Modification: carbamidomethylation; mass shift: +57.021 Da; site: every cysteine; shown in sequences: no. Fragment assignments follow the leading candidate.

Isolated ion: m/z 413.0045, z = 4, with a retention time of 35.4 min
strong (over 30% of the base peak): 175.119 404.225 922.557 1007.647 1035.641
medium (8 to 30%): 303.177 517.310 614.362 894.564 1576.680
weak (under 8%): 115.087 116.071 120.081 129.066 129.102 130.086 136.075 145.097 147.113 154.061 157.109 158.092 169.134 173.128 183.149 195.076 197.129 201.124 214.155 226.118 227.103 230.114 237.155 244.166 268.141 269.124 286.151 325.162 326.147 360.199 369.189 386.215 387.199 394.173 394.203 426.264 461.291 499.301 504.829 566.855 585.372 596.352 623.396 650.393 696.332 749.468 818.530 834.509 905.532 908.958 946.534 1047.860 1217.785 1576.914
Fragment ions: 175.119 y1, 303.177 y2, 404.225 y3, 517.310 y4, 614.362 y5, 922.557 b8, 1035.641 b9, 566.855 b10^2+, 623.396 b11^2+, 157.109 y1-H2O, 158.092 y1-NH3, 286.151 y2-NH3, 386.215 y3-H2O, 387.199 y3-NH3, 499.301 y4-H2O, 596.352 y5-H2O, 905.532 b8-NH3, 145.097 a2, 894.564 a8, 1007.647 a9, 169.134 int PV-CO, 197.129 int PV, 230.114 int TQ
Possible identities:
- ATQLRRPVLPITQR [0.90]
Modifications: none
Elemental formula: C72H129N25O19
Backbone bonds with an ion: 6 of 13
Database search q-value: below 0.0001
Residues whose order the peaks leave open: A1-V8

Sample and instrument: The material is from Schistosoma mansoni. Sample details: material: esophageal fragment; time: adult, 45 days after mouse infection. Digest: trypsin.